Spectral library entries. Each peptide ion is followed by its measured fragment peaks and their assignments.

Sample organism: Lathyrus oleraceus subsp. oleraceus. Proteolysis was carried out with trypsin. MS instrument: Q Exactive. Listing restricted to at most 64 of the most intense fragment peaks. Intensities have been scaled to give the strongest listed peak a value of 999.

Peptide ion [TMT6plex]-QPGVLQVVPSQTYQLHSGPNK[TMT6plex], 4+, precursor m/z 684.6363
110.072	155	imm H
120.081	103	?
173.150	52	?
175.119	55	?
186.153	45	?
188.160	47	?
230.170	721	tag ion
242.150	82	?
247.197	44	?
248.181	72	?
253.248	999	?
255.254	737	?
257.261	589	?
259.267	541	?
273.211	109	?
275.192	59	?
292.194	48	?
301.244	50	?
303.223	60	?
313.151	37	internal PSQ
316.218	118	?
317.175	53	?
317.202	45	?
320.226	41	?
344.213	191	?
358.228	221	b1
362.732	56	?
376.276	315	y1
387.256	51	?
403.288	100	?
417.286	46	?
429.303	77	?
430.286	81	?
457.298	65	?
473.329	305	?
512.303	103	b3
520.308	54	?
576.370	46	?
583.376	46	a4
587.372	57	y3
603.403	45	?
604.366	78	?
611.371	433	b4
616.359	42	?
644.392	116	y4
657.414	87	?
663.732	40	?
668.888	44	?
706.500	84	?
724.457	125	b5
731.426	236	y5
733.409	85	?
743.413	45	?
847.443	48	?
852.515	216	b6
868.485	108	y6
932.540	89	?
1107.640	49	?
1368.796	107	?
1389.786	95	?
1834.055	80	?
2080.530	47	?
2397.628	42	?
2597.647	41	?
Conf.: 0.95

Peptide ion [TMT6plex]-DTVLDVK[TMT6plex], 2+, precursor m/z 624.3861
110.072	95	?
120.081	96	?
136.076	106	?
158.093	34	?
173.150	32	?
175.119	109	?
186.153	41	?
188.160	47	?
199.072	23	?
201.123	28	?
217.133	19	?
230.170	561	tag ion
240.097	26	?
245.128	20	?
247.196	26	?
253.248	999	?
255.256	919	?
259.265	681	?
273.212	56	?
288.203	76	?
301.244	37	?
329.239	52	?
345.197	184	b1
351.312	37	?
376.276	217	y1
377.238	35	?
402.219	29	?
418.249	72	a2
442.323	28	?
446.244	173	b2
447.314	47	?
458.281	26	?
475.344	294	y2
482.284	34	?
499.308	20	?
501.287	25	?
506.299	21	?
517.320	46	a3
527.302	25	b3-H2O
545.313	158	b3
587.323	56	?
590.371	79	y3
615.373	27	prec-H2O(2+)
646.366	57	?
658.399	102	b4
686.396	31	?
703.453	109	y4
729.401	22	?
773.423	348	b5
773.489	26	?
791.408	26	?
800.478	31	?
802.525	33	y5
872.494	38	b6
903.572	42	y6
918.559	19	?
984.934	21	?
1018.598	26	?
1089.636	45	?
1092.653	51	?
1093.646	55	?
1177.652	33	?
1247.764	436	prec
1289.522	26	?
Conf.: 0.99

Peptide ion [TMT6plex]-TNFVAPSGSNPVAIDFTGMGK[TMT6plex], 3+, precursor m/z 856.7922
110.072	50	?
120.081	83	imm F
136.076	24	?
167.081	33	internal PS-H2O
169.133	181	internal PV-CO
173.150	29	?
175.119	20	?
185.092	42	internal PS
197.128	164	internal PV
212.103	25	internal NP
224.103	42	internal PSG-H2O
230.170	364	tag ion
235.109	31	?
242.113	24	internal PSG
248.181	65	?
253.248	535	?
255.254	419	?
257.260	329	?
259.267	221	?
268.165	104	internal VAP
300.155	30	internal AID
311.135	44	?
329.145	23	internal PSGS
331.218	41	b1
376.275	165	y1
380.156	25	?
381.721	25	?
398.167	22	?
408.151	32	?
425.178	66	?
433.297	336	y2
443.188	101	internal PSGSN
445.261	111	b2
496.216	23	?
496.277	23	internal PVAID
514.226	20	?
540.240	32	internal PSGSNP
557.349	28	?
558.351	45	?
564.336	297	y3
592.329	355	b3
621.358	312	y4
651.339	24	?
663.402	100	a4
672.440	41	?
691.397	563	b4
710.346	22	?
722.406	160	y5
734.441	40	a5
743.477	41	?
761.430	21	?
762.435	999	b5
869.475	155	y6
946.515	80	b7
984.504	140	y7
1003.536	27	b8
1072.567	39	b9-H2O
1090.570	94	b9
1097.594	34	y8
1168.624	78	y9
1176.622	29	a10
1187.595	33	b10-NH3
1204.616	277	b10
1284.644	36	b11-NH3
Conf.: 0.99

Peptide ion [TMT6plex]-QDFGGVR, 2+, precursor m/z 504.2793
110.071	119	?
112.087	100	imm R-NH3
115.087	68	?
116.071	97	?
120.081	151	imm F
158.092	343	y1-NH3
173.150	52	?
174.124	47	?
175.119	876	y1
176.160	83	?
186.153	60	?
188.159	65	?
195.087	55	?
200.103	46	?
215.114	57	?
230.170	894	tag ion
244.092	63	?
247.197	106	?
251.248	999	?
253.242	550	?
253.254	560	?
253.968	46	?
255.261	736	?
257.255	687	?
257.268	606	?
259.262	662	?
261.269	699	?
262.119	88	internal FGG
273.212	134	?
298.384	50	?
299.191	92	?
314.182	119	y3-NH3
315.260	66	?
316.218	422	?
330.234	136	a1
333.192	123	?
334.161	64	?
339.179	60	?
343.255	63	?
344.213	265	?
358.229	198	b1
369.199	991	?
371.203	82	y4-NH3
401.189	71	?
403.274	51	?
415.287	762	?
443.280	115	?
453.220	78	?
473.256	605	b2
535.299	750	y5
542.350	67	?
571.348	62	?
620.322	83	b3
637.812	78	?
650.330	106	y6
677.344	256	b4
706.377	105	a5
734.368	568	b5
849.421	328	?
853.430	148	?
870.801	88	?
887.878	95	?
994.659	103	?
1007.547	683	prec
Conf.: 0.99

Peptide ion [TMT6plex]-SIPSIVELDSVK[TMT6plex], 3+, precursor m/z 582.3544
159.113	21	?
167.081	19	internal PS-H2O
173.150	33	?
183.113	18	internal SI-H2O
185.092	15	internal PS
185.165	15	?
186.153	26	?
197.128	72	?
201.123	79	internal SI
203.066	17	internal DS
215.139	65	?
225.123	59	?
229.118	149	internal VE
230.170	301	tag ion
253.247	623	?
255.249	418	?
257.258	202	?
259.266	126	?
280.165	21	internal IPS-H2O
289.207	48	a1
298.139	30	?
298.175	17	internal IPS
298.684	21	?
299.192	17	?
301.243	16	?
317.202	347	b1
329.238	19	?
331.254	21	?
340.150	30	?
359.249	24	y1-NH3
375.273	16	?
376.275	778	y1
384.282	14	?
386.260	31	?
400.276	15	?
402.291	205	a2
412.276	62	b2-H2O
430.286	724	b2
475.344	259	y2
527.339	55	b3
544.365	22	y3-H2O
554.386	70	?
562.376	507	y3
584.360	26	?
586.376	134	a4
596.360	456	b4-H2O
613.368	18	?
614.371	954	b4
659.393	77	y4-H2O
677.403	396	y4
681.449	104	?
697.444	25	?
699.460	428	a5
709.444	206	b5-H2O
726.452	17	?
727.455	999	b5
772.478	29	y5-H2O
790.487	119	y5
798.528	25	a6
826.523	202	b6
901.521	34	y6-H2O
919.528	52	y6
927.570	34	a7
955.566	142	b7
Conf.: 0.99

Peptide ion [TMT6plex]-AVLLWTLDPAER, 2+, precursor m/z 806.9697
110.071	156	?
112.087	23	imm R-NH3
115.087	29	?
120.081	60	?
136.076	48	?
138.055	94	?
141.102	62	internal PA-CO
168.065	45	?
169.097	114	internal PA
173.149	24	?
175.119	263	y1
192.102	24	?
204.086	35	?
226.118	23	?
230.137	29	?
230.170	441	tag ion
248.180	73	?
253.247	487	?
255.253	439	?
257.261	332	?
259.122	32	?
259.268	315	?
269.124	39	?
273.212	125	a1
287.135	48	y2-NH3
298.140	71	internal PAE
300.167	29	?
301.207	297	b1
315.166	81	?
317.175	65	?
341.193	35	?
358.172	32	y3-NH3
359.212	38	?
372.280	77	a2
376.275	149	?
377.238	32	?
400.275	364	b2
414.291	24	?
433.297	24	?
434.766	26	?
454.240	34	y4-H2O
455.224	124	y4-NH3
472.251	999	y4
477.324	36	?
485.365	32	a3
489.361	39	?
513.360	375	b3
541.318	25	?
548.360	44	?
559.328	57	?
590.408	41	?
598.447	24	a4
618.383	85	?
626.444	248	b4
672.413	30	?
731.463	64	?
784.525	33	a5
799.595	25	?
812.525	33	b5
840.530	51	?
868.526	28	?
1096.633	210	?
1141.679	28	b8
1456.807	31	?
Conf.: 0.99